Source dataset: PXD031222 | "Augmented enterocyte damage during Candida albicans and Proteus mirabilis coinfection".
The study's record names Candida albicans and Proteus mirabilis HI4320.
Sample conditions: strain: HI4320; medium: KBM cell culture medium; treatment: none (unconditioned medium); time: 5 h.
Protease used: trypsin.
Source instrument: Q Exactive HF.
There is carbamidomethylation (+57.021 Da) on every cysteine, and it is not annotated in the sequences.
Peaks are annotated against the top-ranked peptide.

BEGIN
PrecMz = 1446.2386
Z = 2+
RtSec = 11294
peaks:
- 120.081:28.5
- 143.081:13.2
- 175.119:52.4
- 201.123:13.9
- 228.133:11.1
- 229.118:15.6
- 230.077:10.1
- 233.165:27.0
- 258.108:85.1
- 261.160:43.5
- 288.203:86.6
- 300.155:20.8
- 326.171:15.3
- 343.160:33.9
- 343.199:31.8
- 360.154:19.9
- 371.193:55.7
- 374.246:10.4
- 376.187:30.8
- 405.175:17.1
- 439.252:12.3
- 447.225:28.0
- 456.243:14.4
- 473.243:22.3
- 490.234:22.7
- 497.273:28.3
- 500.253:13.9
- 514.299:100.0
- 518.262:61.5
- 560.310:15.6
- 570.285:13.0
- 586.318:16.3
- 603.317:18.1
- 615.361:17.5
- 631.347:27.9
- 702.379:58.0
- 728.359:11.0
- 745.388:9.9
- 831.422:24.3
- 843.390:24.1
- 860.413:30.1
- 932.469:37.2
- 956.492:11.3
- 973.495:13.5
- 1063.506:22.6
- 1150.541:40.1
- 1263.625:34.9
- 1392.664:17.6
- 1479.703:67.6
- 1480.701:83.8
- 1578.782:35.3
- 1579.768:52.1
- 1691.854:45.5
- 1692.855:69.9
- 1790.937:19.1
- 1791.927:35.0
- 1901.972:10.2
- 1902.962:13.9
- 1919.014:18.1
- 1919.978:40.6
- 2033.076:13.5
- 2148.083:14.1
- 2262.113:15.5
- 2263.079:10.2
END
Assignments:
y4 514.299
y2 288.203
b3 258.108
y13 iso1 1480.701
y15 iso1 1692.855
y13 1479.703
b5 518.262
y6 702.379
b4 371.193
y1 175.119
y15 1691.854
int. LF 261.160
y10 1150.541
y8 932.469
y14 1578.782
y16 iso1 1791.927
y11 1263.625
int. LND 343.160
a4 343.199
int. DLF 376.187
b8 860.413
immonium F 120.081
y4-NH3 497.273
int. ADLF 447.225
b6 631.347
int. LF-CO 233.165
y7 831.422
b8-NH3 843.390
int. FLND 490.234
y9 1063.506
int. ADL 300.155
y16 1790.937
y12 1392.664
int. DL 229.118
int. LNDI 456.243
b5-H2O 500.253
int. LS 201.123
b9 973.495
b2 143.081
int. LN 228.133
b7-NH3 728.359
int. LFL 374.246
int. ND 230.077
b7 745.388
Best candidate: AADLFLNDIQVLVSELSMTESTPELR 99%
Molecular formula: C126H207N31O44S | Monoisotopic mass: 2890.4634 Da | Explained intensity: 81% | Bonds covered: 22 of 25 | Species: Proteus mirabilis | Measured neutral mass: 2890.463 Da